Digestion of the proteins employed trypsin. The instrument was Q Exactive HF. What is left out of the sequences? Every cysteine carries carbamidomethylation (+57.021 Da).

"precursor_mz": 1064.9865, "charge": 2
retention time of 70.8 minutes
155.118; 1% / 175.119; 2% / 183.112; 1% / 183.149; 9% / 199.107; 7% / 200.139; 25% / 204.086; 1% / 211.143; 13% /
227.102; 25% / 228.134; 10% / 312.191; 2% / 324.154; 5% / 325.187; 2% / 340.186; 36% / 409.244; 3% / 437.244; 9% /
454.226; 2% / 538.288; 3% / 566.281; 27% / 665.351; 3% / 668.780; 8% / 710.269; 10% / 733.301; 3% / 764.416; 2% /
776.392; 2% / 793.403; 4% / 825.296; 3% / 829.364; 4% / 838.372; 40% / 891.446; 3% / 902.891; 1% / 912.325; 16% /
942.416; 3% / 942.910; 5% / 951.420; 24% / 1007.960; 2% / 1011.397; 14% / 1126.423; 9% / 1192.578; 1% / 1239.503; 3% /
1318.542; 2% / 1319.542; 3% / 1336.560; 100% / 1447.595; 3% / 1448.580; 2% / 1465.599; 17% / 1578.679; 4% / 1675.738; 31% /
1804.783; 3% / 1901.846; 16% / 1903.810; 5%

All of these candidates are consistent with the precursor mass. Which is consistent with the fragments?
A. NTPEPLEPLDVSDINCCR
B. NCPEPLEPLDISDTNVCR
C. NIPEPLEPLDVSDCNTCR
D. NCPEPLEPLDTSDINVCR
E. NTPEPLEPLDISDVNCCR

Candidate C. In terms of matched b and y ions, the counts are 2 for A, 3 for B, 23 for C, 3 for D and 2 for E.

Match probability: 99%
Peaks accounted for:
1336.560 → y11
838.372 → y14^2
340.186 → int. IPE
1675.738 → y14
566.281 → int. PEPLE
227.102 → int. PE
200.139 → a2
951.420 → y16^2
1465.599 → y12
912.325 → y7
1901.846 → y16
1011.397 → y8
211.143 → int. IP
710.269 → y5
228.134 → b2
1126.423 → y9
183.149 → int. IP-CO
668.780 → y11^2
199.107 → int. PE-CO
324.154 → int. PEP
942.910 → y16-NH3^2
829.364 → y14-H2O^2
793.403 → b7
1578.679 → y13
942.416 → y16-H2O^2
1239.503 → y10
665.351 → int. PLEPLD
825.296 → y6
1319.542 → y11-NH3
1447.595 → y12-H2O
1804.783 → y15
733.301 → y12^2
1448.580 → y12-NH3
175.119 → y1
1318.542 → y11-H2O
454.226 → b4
1007.960 → y17^2
325.187 → b3
902.891 → y15^2